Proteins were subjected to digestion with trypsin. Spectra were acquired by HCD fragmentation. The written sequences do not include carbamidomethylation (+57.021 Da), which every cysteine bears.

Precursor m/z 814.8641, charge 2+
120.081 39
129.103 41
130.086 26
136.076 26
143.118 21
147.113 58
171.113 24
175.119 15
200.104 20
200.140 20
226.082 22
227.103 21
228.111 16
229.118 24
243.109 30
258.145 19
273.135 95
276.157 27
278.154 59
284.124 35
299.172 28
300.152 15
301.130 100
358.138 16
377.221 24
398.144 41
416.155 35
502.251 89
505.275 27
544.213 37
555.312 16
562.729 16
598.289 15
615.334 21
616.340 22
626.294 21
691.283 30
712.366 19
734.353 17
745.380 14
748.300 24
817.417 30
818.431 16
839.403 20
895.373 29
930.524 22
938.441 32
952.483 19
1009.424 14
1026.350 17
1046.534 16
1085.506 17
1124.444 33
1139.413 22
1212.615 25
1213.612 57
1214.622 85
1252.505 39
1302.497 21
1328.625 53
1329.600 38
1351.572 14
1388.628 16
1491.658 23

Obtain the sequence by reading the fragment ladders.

Precursor neutral mass is 1627.714 Da (m/z 814.8641, charge state 2+).

The y ladder begins at 19.018 (water plus a proton) and is read from the C-terminus:
y1 147.113: +128.095 = K
y2 278.154: +131.041 = M
y3 377.221: +99.067 = V
y4 505.275: +128.054 = Q
y6 734.353: +229.078 = possibly D + N (order not shown)
y8 938.441: +204.088 = possibly F + G (order not shown)
y9 1085.506: +147.065 = F
y? 1491.658: +406.152 = an unread stretch
MH+ - last y ion: 137.06 = H

The b series goes from the N-terminus, and its starting value is a proton (1.007):
b2 301.130: +300.123 = possibly H + Y, or N + W (order not shown)
b3 416.155: +115.025 = D
b4 544.213: +128.058 = Q
b5 691.283: +147.070 = F
b6 748.300: +57.017 = G
b7 895.373: +147.073 = F
b8 1009.424: +114.051 = N
b9 1124.444: +115.020 = D
b10 1252.505: +128.061 = Q
b11 1351.572: +99.067 = V
What remains between the final b ion and the whole peptide (MH+, less water)? 259.14 = possibly K + M (order not shown)

Given the precursor mass, the b ion at 301.130 and the y ion at 1491.658 break bonds that are 163.06 apart: Y

The peptide assignment is HYDQFGFNDQVMK, for which the calculated mass is 1627.709 Da.

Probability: 99%
Labelled peaks: y1 (147.113), y2 (278.154), y3 (377.221), y4 (505.275), y6 (734.353), y8 (938.441), y9 (1085.506), y12 (1491.658), b2 (301.130), b3 (416.155), b4 (544.213), b5 (691.283), b6 (748.300), b7 (895.373), b8 (1009.424), b9 (1124.444), b9++ (562.729), b10 (1252.505), b11 (1351.572), y1-H2O (129.103), y1-NH3 (130.086), y10-H2O++ (598.289), b3-H2O (398.144), a2 (273.135), NDQ internal (358.138), immonium F (120.081), immonium Y (136.076)